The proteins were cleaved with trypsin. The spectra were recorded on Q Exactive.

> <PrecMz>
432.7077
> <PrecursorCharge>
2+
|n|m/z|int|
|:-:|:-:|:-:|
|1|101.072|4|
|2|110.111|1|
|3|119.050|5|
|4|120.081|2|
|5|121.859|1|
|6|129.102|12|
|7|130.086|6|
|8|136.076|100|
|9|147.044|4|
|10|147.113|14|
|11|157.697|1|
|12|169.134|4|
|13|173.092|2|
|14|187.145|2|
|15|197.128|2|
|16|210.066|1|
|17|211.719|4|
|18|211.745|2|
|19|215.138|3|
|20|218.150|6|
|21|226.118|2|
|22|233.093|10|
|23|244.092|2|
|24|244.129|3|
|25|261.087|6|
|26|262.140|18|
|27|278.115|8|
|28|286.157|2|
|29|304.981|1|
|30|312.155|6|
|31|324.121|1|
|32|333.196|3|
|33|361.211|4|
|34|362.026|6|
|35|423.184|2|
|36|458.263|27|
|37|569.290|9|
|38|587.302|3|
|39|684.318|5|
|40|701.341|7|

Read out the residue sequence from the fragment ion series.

Precursor neutral mass is 863.401 Da (m/z 432.7077, charge state 2+).

From the C-terminus, the y series, with water plus one proton (19.018) as its origin:
y1 147.113: +128.095 = K
y2 262.140: +115.027 = D
y3 361.211: +99.071 = V
y4 458.263: +97.052 = P
y5 587.302: +129.039 = E
y6 701.341: +114.039 = N
Gap from the last y ion to MH+: 163.07 = Y

The peptide assignment is YNEPVDK, for which the calculated mass is 863.402 Da.

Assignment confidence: firm, 99%
Peak annotations: [(129.10, "y1-H2O"), (130.09, "y1-NH3"), (136.08, "imm. Y"), (147.11, "y1"), (169.13, "internal PV-CO"), (197.13, "internal PV"), (244.09, "internal NE"), (244.13, "y2-H2O"), (261.09, "b2-NH3"), (262.14, "y2"), (278.12, "b2"), (312.16, "internal PVD"), (361.21, "y3"), (458.26, "y4"), (569.29, "y5-H2O"), (587.30, "y5"), (684.32, "y6-NH3"), (701.34, "y6")]